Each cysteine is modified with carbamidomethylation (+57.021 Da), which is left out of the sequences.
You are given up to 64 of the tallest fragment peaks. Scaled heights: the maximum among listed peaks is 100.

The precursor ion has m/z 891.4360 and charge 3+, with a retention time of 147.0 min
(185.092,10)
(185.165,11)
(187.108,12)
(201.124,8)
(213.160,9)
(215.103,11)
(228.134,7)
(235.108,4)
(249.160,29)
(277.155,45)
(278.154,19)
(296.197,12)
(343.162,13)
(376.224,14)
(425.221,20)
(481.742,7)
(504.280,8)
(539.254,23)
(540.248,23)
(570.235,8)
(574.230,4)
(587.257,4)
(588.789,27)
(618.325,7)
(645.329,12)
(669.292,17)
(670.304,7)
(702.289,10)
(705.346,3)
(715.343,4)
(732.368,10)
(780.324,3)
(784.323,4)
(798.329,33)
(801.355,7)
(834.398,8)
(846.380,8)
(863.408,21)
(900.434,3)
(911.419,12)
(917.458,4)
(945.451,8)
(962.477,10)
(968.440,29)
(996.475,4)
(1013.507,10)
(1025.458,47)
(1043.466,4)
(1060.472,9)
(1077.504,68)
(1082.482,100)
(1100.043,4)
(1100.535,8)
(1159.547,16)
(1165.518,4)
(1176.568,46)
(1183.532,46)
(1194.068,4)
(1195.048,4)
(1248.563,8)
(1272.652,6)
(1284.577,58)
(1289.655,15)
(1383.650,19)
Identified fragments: 1082.48: y10, 1077.50: b9, 1284.58: y12, 1025.46: y9, 1176.57: b10, 1183.53: y11, 277.16: b2, 798.33: y6, 968.44: y8, 249.16: a2, 540.25: y4, 863.41: b7, 425.22: y3, 278.15: y2, 1383.65: y13, 669.29: y5, 1159.55: b10-NH3, 1289.66: b11, 376.22: b3, 911.42: y7, 187.11: int VD-CO, 185.17: int LV-CO, 215.10: int VD, 732.37: b6, 962.48: b8, 1060.47: b9-NH3, 213.16: int LV, 945.45: b8-NH3, 504.28: b4, 846.38: b7-NH3, 201.12: int VT, 618.33: b5, 228.13: int VQ, 1165.52: y11-H2O, 715.34: b6-NH3, 780.32: y6-H2O
Sequences that fit:
* YLVQNNMVDVLVTTGGGIEEDFMK - 99%
Modified residues: none; Monoisotopic mass: 2671.2873 Da; Protein: deoxyhypusine synthase (NEMVEDRAFT_v1g172583, A7SNR4); Location: 118-141; Observed mass: 2671.286 Da

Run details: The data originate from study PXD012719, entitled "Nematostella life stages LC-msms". Material from Nematostella vectensis was analysed. The peptides result from digestion with trypsin. Instrument: Q Exactive, HCD.